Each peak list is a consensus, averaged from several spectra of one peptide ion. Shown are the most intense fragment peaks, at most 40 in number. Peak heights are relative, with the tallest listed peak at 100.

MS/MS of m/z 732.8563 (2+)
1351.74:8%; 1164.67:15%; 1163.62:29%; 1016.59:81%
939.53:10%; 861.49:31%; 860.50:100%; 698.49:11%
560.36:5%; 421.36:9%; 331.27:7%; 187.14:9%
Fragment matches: 860.50 = y8+, 1016.59 = y10+, 861.49 = y8+ M+1, 1163.62 = y11+, 1164.67 = y11+ M+1, 421.36 = a4+, 1351.74 = y13+, 331.27 = y3+
Putative peptide: IGMFGVYDGHGGVR
Confidence: fairly high, 90%
PTMs: none; Elemental formula: C65H97N19O18S; Intensity explained: 89%; Bond coverage: 5 of 13

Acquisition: Organism: Zea mays. Spectra were acquired by HCD fragmentation. Fragments were measured at unit resolution, so match them within 0.5 m/z.